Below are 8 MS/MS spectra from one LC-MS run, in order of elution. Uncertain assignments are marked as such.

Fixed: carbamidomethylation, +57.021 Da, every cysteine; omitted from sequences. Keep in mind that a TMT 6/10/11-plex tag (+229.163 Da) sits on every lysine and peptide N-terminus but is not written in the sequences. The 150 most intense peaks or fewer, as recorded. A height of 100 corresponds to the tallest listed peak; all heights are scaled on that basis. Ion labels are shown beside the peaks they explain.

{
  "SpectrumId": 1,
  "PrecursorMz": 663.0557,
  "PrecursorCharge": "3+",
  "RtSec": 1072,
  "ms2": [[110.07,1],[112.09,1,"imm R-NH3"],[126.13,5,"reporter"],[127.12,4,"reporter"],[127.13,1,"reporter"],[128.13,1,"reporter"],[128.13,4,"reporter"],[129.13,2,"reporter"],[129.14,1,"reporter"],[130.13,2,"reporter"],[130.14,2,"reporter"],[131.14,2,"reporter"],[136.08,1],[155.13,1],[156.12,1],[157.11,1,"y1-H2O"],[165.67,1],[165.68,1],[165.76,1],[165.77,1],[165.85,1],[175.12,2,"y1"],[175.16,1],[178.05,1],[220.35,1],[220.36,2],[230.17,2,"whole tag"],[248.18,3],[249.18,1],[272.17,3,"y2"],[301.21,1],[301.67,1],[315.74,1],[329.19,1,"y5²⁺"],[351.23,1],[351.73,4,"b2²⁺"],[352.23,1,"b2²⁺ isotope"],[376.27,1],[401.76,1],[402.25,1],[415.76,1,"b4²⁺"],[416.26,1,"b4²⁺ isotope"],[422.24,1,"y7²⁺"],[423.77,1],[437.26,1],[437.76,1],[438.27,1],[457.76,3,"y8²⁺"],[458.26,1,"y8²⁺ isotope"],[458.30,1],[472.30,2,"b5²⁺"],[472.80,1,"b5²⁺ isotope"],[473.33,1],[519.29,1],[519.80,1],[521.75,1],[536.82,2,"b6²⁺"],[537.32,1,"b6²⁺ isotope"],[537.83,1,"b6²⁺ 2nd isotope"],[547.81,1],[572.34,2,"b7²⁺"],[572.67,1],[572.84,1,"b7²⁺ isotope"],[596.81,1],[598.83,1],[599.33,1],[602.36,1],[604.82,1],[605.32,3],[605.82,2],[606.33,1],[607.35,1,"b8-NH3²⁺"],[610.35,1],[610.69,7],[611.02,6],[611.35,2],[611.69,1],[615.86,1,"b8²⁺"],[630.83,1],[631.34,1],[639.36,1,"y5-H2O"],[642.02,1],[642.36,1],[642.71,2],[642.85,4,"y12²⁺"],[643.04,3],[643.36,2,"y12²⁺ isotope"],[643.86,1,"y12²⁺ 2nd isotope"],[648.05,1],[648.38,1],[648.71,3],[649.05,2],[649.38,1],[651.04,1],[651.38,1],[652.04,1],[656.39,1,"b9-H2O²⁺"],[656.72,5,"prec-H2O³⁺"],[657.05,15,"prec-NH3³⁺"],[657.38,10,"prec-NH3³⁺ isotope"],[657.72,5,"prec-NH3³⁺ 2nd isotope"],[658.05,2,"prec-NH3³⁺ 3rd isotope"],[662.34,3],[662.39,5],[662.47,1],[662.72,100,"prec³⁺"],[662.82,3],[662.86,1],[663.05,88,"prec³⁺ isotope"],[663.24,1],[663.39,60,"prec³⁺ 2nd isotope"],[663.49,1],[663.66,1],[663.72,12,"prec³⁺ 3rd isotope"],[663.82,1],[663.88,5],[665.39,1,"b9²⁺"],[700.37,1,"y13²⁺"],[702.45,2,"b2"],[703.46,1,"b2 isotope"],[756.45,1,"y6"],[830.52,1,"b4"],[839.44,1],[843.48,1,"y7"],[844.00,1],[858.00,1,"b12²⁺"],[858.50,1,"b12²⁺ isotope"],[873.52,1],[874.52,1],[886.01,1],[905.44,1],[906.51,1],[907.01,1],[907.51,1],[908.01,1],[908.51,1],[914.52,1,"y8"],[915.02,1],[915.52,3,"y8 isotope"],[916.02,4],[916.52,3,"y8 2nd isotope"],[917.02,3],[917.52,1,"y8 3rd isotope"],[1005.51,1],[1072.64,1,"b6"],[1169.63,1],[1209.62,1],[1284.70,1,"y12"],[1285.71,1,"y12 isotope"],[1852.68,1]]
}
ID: KDGAIEASVTQRPR picked at isotope +1 (prob. 99%)
Backbone bonds with an ion: 10 of 13

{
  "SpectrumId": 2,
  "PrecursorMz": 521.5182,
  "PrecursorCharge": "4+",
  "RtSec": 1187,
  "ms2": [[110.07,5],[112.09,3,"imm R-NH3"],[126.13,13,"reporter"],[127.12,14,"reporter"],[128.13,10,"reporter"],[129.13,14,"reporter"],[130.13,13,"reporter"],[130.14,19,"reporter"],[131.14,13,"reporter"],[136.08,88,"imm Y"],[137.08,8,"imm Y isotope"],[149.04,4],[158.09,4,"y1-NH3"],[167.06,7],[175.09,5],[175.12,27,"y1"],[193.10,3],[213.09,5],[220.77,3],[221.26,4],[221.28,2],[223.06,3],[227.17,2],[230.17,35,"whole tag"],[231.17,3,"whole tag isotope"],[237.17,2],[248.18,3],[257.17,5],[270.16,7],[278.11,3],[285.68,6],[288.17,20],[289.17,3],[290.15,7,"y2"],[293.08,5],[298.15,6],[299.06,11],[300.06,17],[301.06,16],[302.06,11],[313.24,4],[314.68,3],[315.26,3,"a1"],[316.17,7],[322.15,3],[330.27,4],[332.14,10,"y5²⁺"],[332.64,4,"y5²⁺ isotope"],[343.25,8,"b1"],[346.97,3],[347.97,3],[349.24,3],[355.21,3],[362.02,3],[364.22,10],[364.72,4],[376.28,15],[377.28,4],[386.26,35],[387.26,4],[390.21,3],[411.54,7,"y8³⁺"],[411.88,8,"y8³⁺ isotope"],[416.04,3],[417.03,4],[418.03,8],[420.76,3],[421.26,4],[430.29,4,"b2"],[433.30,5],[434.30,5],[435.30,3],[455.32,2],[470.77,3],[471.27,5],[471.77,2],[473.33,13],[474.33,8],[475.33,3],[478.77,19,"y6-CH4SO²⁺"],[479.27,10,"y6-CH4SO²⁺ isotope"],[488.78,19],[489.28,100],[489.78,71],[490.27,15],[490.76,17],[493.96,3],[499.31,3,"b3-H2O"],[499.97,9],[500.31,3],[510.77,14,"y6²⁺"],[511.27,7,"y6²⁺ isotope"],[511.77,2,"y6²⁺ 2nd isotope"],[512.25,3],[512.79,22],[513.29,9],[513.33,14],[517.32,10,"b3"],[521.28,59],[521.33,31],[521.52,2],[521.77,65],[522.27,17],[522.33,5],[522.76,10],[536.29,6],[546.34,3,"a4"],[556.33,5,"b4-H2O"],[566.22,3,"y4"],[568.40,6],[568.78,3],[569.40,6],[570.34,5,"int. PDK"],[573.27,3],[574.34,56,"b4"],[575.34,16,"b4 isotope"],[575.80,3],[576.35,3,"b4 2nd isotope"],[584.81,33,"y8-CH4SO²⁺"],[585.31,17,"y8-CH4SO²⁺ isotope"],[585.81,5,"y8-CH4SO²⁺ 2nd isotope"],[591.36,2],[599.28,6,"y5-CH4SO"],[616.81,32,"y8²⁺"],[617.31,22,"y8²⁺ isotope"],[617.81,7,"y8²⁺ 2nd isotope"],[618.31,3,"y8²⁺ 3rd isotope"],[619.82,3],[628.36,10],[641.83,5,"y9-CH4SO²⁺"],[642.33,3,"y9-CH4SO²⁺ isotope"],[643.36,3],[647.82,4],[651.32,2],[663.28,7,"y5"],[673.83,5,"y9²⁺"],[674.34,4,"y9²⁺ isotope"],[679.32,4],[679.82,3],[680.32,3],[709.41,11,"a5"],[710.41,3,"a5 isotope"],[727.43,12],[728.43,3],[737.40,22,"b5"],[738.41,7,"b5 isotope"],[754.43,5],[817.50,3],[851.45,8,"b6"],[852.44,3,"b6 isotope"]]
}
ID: ISSGYNPDKPM(ox)EDR (prob. 99%)
Backbone bonds with an ion: 11 of 13

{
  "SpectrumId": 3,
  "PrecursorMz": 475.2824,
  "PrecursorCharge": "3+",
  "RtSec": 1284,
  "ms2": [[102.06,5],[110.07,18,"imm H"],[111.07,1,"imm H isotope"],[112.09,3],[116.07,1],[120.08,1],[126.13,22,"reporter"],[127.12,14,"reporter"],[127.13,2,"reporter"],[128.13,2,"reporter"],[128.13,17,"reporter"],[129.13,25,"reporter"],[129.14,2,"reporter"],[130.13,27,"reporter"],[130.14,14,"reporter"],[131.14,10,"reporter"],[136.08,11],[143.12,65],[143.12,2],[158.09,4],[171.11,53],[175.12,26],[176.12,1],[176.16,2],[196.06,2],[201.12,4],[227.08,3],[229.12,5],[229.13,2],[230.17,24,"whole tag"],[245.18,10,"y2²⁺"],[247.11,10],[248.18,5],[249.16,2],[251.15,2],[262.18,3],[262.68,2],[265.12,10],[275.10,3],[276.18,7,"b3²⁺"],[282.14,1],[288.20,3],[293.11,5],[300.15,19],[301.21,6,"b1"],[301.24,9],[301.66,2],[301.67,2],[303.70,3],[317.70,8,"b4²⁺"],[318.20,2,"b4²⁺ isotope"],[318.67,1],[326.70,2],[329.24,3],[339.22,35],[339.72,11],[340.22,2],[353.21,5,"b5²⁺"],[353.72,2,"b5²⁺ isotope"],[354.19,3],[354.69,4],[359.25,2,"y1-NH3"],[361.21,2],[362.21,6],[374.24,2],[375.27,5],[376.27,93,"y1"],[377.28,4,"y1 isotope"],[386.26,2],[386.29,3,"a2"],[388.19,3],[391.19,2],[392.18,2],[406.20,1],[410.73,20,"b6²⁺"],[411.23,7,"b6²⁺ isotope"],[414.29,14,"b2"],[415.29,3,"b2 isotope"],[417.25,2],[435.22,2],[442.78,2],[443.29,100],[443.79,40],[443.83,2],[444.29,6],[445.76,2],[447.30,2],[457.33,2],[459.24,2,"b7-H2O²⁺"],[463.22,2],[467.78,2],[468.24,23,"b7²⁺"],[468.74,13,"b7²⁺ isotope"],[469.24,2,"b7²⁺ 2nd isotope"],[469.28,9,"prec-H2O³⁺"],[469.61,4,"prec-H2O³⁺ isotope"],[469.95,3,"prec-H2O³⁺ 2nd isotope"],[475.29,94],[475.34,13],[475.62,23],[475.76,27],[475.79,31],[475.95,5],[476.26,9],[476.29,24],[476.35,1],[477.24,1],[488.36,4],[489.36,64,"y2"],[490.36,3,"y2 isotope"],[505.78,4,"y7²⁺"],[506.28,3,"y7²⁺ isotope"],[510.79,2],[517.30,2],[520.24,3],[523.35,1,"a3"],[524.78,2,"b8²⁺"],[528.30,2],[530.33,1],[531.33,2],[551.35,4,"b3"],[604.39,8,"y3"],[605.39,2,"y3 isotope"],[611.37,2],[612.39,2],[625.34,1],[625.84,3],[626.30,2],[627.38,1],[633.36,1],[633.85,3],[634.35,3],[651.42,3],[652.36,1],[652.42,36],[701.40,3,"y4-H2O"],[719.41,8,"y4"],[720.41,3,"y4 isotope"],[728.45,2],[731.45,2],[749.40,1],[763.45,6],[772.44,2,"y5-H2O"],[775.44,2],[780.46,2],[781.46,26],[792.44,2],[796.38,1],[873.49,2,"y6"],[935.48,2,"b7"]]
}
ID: AIHT(-h2o)ADDLK (prob. 85%)
Backbone bonds with an ion: 8 of 8

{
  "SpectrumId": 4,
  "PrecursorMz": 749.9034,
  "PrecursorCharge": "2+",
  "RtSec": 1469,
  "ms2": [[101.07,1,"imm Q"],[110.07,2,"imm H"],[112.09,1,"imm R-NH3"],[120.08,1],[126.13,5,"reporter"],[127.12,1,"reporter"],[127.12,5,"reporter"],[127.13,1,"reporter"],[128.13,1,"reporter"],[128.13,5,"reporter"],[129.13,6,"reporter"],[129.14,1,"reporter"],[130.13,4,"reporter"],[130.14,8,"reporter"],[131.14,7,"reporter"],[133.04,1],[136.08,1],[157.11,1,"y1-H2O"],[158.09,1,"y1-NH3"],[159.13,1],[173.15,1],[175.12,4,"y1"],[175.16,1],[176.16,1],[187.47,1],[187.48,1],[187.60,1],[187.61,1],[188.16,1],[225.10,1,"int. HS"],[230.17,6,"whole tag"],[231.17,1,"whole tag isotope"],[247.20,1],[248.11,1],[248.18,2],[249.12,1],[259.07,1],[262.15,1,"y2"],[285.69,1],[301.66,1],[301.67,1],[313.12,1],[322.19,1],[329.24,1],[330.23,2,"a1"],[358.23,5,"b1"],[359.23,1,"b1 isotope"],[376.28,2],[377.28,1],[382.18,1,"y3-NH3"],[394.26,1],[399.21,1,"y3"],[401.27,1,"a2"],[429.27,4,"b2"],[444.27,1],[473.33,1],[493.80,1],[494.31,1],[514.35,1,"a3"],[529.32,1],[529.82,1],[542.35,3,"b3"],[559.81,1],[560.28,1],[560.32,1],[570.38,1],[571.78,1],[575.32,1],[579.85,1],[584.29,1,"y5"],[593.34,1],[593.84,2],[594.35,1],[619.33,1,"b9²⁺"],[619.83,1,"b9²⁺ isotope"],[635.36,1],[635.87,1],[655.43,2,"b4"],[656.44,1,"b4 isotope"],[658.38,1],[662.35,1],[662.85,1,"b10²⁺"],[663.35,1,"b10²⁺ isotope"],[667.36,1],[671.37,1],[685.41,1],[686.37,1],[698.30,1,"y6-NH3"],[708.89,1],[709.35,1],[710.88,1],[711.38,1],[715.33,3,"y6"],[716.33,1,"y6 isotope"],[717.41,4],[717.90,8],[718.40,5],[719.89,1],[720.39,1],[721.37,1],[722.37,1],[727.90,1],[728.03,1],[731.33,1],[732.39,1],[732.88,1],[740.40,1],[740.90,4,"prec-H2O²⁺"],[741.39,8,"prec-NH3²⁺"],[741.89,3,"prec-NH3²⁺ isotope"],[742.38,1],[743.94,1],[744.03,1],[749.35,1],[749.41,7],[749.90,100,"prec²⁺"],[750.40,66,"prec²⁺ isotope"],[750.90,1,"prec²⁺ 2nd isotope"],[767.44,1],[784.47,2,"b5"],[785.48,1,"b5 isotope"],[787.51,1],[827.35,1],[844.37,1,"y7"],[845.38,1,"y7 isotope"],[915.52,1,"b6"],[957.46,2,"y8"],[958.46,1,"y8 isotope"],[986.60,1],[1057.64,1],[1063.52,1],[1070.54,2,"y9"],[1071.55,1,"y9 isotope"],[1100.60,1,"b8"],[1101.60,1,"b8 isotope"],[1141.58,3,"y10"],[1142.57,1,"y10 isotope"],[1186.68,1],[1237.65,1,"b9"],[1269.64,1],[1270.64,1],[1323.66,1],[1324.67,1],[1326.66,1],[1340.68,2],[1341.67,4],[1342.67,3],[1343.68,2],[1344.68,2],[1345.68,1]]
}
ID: QALLEMGQHSR (prob. 99%)
Backbone bonds with an ion: 9 of 10

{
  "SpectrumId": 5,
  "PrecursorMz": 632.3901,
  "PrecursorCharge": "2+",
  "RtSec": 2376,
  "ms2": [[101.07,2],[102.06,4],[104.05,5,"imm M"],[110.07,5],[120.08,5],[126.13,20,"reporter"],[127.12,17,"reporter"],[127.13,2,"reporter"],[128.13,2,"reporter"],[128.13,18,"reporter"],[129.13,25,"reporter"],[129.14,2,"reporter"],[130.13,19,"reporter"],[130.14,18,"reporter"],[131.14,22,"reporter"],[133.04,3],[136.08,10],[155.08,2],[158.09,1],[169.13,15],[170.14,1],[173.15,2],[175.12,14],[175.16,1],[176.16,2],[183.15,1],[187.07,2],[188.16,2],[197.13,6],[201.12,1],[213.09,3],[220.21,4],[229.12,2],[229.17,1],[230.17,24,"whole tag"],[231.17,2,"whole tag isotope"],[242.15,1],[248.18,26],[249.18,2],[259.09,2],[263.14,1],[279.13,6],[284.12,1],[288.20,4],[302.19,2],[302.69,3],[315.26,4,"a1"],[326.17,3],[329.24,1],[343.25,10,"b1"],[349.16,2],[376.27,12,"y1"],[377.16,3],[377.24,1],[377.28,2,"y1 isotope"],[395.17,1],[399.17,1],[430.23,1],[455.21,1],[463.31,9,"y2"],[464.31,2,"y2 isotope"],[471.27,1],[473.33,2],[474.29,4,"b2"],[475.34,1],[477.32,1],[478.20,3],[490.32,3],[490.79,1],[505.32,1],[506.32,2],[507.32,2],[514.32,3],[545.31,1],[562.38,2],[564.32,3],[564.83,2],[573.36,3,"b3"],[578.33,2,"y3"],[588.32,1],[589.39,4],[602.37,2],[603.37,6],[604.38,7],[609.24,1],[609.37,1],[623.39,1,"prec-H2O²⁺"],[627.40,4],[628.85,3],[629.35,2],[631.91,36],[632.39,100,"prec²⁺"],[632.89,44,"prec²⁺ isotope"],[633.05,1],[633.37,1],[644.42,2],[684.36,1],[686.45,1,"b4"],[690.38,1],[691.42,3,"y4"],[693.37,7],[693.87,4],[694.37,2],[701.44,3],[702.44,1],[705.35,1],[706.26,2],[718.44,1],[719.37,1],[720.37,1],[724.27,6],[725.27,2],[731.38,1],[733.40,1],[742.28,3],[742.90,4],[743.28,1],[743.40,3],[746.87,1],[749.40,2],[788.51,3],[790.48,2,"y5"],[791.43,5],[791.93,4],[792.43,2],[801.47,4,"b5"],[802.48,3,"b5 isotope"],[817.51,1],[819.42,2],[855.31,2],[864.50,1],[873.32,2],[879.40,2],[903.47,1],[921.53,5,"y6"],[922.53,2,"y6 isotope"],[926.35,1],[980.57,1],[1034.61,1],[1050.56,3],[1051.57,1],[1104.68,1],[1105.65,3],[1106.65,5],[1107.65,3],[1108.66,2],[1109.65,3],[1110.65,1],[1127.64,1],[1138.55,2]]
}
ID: LMVIDSK (prob. 99%)
Backbone bonds with an ion: 6 of 6

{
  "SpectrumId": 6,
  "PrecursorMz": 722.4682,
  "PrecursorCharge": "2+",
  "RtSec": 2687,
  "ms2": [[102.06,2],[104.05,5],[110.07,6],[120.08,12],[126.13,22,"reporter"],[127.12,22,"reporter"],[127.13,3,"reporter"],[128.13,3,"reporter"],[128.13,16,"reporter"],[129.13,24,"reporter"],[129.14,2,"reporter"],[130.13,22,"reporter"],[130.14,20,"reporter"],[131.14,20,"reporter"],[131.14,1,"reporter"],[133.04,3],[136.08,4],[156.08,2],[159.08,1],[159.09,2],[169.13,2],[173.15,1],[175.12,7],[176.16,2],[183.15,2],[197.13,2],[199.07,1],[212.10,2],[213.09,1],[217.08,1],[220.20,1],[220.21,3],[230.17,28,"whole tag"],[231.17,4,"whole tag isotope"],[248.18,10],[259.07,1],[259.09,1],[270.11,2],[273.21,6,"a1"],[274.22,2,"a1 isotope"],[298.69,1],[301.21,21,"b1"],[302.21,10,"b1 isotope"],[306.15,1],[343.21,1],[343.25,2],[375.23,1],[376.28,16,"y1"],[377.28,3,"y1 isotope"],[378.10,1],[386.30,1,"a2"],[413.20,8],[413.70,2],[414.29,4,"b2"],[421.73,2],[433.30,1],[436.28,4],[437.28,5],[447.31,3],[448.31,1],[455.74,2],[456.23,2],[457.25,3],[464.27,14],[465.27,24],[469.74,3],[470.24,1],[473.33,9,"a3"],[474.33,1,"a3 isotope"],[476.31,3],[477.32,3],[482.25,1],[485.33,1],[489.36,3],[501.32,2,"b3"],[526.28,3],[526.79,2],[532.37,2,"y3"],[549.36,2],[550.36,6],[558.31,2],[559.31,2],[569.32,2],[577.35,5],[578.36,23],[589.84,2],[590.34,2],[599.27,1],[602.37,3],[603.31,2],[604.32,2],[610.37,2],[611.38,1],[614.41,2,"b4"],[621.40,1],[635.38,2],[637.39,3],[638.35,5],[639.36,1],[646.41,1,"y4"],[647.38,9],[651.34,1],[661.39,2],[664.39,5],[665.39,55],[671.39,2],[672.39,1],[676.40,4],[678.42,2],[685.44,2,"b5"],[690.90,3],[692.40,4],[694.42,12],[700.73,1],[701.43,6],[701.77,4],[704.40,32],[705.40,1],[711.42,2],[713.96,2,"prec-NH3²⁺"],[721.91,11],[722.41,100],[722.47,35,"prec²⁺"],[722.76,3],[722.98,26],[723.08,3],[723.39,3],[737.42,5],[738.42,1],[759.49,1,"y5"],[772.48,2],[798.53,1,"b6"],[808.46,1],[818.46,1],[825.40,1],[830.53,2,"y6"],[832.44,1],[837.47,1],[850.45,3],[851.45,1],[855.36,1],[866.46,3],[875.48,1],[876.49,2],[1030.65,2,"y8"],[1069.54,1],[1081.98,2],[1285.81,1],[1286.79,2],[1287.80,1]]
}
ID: AISLALNGVK (prob. 85%)
Backbone bonds with an ion: 8 of 9

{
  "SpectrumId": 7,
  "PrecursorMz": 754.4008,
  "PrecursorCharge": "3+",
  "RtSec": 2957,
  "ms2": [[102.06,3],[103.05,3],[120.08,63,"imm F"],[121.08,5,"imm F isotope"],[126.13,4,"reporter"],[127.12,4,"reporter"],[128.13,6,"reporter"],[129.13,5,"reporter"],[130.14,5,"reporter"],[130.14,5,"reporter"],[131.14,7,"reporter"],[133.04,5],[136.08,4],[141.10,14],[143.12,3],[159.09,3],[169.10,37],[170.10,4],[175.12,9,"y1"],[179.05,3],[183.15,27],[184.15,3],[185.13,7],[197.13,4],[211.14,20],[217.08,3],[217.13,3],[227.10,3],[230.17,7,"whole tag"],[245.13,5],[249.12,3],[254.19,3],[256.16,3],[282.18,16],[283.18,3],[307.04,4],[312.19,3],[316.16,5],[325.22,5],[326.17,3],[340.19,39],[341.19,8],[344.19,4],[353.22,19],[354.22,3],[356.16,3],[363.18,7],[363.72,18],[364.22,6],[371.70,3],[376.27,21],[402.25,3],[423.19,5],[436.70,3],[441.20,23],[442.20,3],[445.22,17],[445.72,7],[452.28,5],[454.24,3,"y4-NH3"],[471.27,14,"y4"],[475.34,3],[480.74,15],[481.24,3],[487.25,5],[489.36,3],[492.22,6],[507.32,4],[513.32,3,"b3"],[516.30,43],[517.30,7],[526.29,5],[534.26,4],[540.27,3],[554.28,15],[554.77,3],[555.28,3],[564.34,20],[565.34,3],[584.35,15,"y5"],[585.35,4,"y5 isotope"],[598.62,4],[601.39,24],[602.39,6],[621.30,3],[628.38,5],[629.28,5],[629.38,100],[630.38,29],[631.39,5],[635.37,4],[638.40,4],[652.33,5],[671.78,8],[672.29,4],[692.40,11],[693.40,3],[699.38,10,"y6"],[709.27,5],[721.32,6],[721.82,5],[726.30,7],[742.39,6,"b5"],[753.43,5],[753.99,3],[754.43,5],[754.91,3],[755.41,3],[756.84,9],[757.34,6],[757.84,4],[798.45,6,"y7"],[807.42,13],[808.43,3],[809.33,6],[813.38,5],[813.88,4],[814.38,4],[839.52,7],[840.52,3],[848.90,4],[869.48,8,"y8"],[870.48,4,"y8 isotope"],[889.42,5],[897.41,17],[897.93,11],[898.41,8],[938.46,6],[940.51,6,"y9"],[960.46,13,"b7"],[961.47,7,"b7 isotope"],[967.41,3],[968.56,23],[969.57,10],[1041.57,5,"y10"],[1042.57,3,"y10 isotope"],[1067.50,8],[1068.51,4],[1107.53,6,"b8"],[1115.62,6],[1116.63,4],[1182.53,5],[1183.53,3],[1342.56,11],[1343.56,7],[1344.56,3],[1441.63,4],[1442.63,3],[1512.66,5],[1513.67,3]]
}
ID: PSVNDM(ox)AFLTAAVDLPQAR (prob. 99%)
Backbone bonds with an ion: 12 of 18

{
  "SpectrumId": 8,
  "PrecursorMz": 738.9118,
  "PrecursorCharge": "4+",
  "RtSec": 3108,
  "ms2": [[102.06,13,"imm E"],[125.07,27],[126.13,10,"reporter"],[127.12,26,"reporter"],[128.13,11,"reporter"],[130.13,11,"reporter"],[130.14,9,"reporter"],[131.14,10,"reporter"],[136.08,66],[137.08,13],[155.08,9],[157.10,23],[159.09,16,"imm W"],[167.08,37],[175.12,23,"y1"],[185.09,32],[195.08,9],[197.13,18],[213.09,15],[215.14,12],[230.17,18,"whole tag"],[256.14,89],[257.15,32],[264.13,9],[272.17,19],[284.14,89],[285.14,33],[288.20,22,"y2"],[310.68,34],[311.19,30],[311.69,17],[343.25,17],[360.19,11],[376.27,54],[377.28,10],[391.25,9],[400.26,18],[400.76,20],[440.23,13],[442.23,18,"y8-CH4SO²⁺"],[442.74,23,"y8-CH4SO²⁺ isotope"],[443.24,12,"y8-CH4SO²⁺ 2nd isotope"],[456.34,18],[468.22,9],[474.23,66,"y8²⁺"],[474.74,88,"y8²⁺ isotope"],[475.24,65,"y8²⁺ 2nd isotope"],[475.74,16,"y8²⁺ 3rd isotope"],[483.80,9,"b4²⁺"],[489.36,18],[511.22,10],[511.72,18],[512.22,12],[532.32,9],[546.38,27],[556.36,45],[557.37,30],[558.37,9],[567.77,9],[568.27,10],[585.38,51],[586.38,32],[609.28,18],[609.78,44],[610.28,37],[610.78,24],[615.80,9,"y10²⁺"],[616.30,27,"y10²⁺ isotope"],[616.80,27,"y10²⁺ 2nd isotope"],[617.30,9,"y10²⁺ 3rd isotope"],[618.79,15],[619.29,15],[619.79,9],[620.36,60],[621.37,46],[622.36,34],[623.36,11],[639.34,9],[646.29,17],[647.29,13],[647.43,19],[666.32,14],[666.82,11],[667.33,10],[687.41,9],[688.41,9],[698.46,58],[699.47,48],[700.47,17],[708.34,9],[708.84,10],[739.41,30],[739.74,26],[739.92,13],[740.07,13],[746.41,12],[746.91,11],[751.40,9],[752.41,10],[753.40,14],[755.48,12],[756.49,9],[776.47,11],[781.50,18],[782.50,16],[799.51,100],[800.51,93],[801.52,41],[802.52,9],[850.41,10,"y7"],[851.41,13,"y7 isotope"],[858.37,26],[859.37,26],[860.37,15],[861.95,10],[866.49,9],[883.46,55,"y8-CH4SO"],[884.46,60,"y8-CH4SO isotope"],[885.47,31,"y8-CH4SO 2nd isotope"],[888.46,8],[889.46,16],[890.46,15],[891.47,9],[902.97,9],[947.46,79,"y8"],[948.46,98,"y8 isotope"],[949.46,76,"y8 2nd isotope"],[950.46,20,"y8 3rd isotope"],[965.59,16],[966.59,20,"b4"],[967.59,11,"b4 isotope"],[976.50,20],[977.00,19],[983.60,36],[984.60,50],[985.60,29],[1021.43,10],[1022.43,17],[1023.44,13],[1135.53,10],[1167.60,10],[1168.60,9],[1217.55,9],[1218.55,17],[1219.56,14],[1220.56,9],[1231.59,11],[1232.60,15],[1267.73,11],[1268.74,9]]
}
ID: NHQKLIEITPSPWPGM(ox)TQELR picked at isotope +3 (prob. 55%)

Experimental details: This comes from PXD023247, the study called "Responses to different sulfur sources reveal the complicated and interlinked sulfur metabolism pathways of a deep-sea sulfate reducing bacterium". The sample derives from Oceanidesulfovibrio marinus. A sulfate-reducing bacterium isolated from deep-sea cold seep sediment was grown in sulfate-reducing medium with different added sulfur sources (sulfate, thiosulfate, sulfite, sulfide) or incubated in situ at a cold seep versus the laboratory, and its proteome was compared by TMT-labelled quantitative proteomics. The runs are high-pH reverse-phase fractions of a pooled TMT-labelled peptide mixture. Conditions of this sample: run type: fraction series; strain: CS1; material: cells. Enzymatic digestion was performed using trypsin. For these measurements the instrument was Q Exactive Plus and fragmentation was done by HCD.